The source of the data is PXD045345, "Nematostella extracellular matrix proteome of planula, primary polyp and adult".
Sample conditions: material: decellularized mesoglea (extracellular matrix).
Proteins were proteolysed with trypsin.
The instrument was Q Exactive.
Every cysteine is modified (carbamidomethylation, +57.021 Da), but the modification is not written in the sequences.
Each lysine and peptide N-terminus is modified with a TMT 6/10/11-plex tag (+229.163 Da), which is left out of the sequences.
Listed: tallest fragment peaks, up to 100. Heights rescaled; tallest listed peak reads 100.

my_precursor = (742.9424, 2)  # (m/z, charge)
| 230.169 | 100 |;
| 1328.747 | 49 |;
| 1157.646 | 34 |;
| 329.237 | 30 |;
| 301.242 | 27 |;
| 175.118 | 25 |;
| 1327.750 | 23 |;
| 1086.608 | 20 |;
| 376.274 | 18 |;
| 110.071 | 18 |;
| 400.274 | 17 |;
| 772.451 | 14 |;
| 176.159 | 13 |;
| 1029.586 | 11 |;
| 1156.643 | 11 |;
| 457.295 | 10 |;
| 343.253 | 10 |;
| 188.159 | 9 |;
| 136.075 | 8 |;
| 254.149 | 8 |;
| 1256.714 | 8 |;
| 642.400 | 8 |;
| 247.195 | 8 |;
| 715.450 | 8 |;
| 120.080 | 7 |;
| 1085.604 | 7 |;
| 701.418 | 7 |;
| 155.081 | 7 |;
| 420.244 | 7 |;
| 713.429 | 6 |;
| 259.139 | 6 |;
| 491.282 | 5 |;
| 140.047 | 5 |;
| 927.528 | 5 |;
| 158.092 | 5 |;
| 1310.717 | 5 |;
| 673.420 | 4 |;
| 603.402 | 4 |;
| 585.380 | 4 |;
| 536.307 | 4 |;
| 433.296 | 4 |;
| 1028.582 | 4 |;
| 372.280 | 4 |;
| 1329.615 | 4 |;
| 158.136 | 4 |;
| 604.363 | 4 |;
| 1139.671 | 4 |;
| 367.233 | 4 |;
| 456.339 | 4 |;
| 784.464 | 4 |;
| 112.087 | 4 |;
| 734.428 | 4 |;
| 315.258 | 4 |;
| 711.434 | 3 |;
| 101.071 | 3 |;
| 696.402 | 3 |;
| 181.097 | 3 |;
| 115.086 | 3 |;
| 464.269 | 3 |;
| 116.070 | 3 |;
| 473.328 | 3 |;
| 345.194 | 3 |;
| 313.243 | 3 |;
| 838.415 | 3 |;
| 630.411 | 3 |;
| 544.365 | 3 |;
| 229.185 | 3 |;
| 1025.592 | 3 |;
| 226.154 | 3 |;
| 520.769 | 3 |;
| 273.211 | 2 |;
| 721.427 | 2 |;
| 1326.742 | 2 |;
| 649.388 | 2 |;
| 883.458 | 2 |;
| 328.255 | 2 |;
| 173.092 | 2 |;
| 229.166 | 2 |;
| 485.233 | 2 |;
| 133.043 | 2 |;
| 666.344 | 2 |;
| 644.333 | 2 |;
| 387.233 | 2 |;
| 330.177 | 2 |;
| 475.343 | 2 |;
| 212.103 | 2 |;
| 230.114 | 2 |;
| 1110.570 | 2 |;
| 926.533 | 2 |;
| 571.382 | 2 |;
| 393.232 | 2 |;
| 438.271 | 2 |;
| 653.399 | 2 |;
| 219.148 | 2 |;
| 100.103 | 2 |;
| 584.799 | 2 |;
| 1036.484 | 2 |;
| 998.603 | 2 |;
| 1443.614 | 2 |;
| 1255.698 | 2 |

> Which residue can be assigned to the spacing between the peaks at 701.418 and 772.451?
Here the gap is 71.033, a match for alanine (A) with its residue mass of 71.037.

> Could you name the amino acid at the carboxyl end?
The residue is arginine (R).

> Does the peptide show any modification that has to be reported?
None to report.

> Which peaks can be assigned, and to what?
175.12 y1+
713.43 y7+
784.46 y8+
1028.58 y10+
1085.60 y11+
1156.64 y12+
329.24 b1+
400.27 b2+
457.30 b3+
701.42 b5+
772.45 b6+
926.53 b8+
1025.59 b9+
158.09 y1-NH3+
259.14 y2-NH3+
330.18 y3-NH3+
696.40 y7-NH3+
301.24 a1+
372.28 a2+
673.42 a5+
734.43 p-NH3++
254.15 int. PGV
367.23 int. PGVI
438.27 int. PGVIA
112.09 immonium R-NH3
120.08 immonium F
230.17 whole tag

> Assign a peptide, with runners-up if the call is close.
VAGPFAPGVIATR (99%)

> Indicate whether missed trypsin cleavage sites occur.
None were missed.

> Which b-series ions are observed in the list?
b1, b2, b3, b5, b6, b8 and b9.